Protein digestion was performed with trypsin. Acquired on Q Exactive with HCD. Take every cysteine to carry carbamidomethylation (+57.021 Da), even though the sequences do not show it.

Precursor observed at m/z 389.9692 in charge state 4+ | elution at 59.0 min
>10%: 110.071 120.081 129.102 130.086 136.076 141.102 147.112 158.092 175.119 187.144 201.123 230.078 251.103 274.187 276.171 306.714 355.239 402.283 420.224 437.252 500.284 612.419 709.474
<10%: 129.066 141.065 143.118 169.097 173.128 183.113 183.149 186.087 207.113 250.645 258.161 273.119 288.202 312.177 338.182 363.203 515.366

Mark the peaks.
imm(F) = 120.081; int. AP-CO = 141.102; y1-NH3 = 158.092; int. AP = 169.097; y1 = 175.119; int. GQ = 186.087; int. DN = 230.078; b2-H2O = 258.161; int. SGQ = 273.119; y2 = 274.187; b2 = 276.171; y5^2 = 306.714; y6^2 = 355.239; b3 = 363.203; y3 = 402.283; b4 = 420.224; y4 = 515.366; y5 = 612.419; y6 = 709.474

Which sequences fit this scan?
KFSGQDNAPPLKVR 99%